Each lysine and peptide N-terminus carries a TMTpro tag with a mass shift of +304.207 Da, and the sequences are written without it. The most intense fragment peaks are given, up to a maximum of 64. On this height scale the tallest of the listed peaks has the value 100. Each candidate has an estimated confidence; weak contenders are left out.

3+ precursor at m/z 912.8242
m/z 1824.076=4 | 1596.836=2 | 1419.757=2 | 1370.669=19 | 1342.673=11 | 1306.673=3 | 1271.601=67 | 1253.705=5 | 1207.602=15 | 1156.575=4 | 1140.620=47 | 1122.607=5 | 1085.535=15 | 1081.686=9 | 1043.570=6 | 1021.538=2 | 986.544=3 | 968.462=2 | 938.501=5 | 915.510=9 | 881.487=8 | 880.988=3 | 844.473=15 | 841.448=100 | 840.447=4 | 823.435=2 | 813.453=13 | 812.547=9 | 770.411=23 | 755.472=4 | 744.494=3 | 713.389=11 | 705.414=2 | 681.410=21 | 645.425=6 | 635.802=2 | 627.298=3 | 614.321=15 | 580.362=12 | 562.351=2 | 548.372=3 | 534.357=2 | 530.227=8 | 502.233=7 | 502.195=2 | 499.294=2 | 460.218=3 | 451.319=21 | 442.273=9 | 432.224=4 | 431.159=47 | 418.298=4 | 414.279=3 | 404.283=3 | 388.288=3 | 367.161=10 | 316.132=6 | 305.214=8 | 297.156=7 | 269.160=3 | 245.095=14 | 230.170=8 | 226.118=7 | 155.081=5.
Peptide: HGDVGAPM[Oxidation]ADVILPGAAYTEK
How sure: 90%
Other candidates: HGDVGAP[Oxidation]MADVILPGAAYTEK (5%)
The doubt is over which residue is modified.
Formula: C109[13C]14H196N26[15N]4O37S; Calculated mass: 2735.4449 Da; Bond coverage: 20 of 20; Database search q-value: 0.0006; Protein: NADH-ubiquinone oxidoreductase 75 kDa subunit, mitochondrial (Ndufs1, Q91VD9); Protein's organism: Mus musculus; Termini: one end was not made by the enzyme
Peak assignments for the leading candidate: 155.081 -> internal PG; 226.118 -> internal GAP; 245.095 -> internal PM[Oxidation]; 297.156 -> internal PGAA; 305.214 -> whole tag; 316.132 -> internal APM[Oxidation]; 414.279 -> a1; 431.159 -> internal PM[Oxidation]AD; 442.273 -> b1; 451.319 -> y1; 460.218 -> internal PGAAY; 499.294 -> b2; 530.227 -> internal PM[Oxidation]ADV; 562.351 -> y2-H2O; 580.362 -> y2; 614.321 -> b3; 627.298 -> b10-H2O 2+; 681.410 -> y3; 713.389 -> b4; 770.411 -> b5; 813.453 -> a6; 823.435 -> b6-H2O; 841.448 -> b6; 844.473 -> y4; 915.510 -> y5; 938.501 -> b7; 986.544 -> y6; 1021.538 -> b8-CH4SO; 1043.570 -> y7; 1085.535 -> b8; 1122.607 -> y8-H2O; 1140.620 -> y8; 1156.575 -> b9; 1207.602 -> b10-CH4SO; 1253.705 -> y9; 1271.601 -> b10; 1306.673 -> b11-CH4SO; 1342.673 -> a11; 1370.669 -> b11; 1419.757 -> b12-CH4SO; 1596.836 -> b13

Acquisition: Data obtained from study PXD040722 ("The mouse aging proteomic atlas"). The biological source of the sample is Mus musculus. Conditions of this sample: strain: C57BL/6J; genotype: wild type; mixed in run: ages 6, 15, 24 and 30 months. Protein digestion was performed with trypsin. The data come from Orbitrap Fusion Lumos.